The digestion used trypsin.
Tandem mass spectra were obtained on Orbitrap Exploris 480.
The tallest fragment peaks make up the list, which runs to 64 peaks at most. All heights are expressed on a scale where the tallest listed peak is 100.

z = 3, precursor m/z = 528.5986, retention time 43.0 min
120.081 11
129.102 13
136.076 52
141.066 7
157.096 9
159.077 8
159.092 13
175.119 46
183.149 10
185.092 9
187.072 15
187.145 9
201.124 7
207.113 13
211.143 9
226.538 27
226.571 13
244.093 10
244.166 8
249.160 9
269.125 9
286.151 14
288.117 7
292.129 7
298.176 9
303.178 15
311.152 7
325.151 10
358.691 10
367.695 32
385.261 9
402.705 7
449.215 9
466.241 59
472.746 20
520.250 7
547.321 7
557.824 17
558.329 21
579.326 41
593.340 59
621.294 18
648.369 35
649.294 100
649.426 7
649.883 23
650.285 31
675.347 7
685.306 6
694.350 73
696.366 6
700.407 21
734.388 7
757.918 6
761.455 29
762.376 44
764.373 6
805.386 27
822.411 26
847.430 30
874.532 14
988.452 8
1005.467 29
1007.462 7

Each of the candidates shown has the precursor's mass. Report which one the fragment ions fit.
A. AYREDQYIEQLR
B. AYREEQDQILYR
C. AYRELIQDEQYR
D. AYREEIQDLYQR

Best fit: D
Matched b and y ions stand at 3 for A, 5 for B, 4 for C and 12 for D.

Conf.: 99%
Peak labels: 136.076 Y immonium; 175.119 y1; 207.113 a2; 244.093 int. QD; 286.151 y2-NH3; 292.129 int. YQ; 303.178 y2; 325.151 b5^2; 402.705 y6-H2O^2; 449.215 y3-NH3; 466.241 y3; 520.250 b4; 579.326 y4; 649.294 b5; 675.347 y10^2; 694.350 y5; 734.388 a6; 762.376 b6; 805.386 y6-NH3; 822.411 y6; 1005.467 b8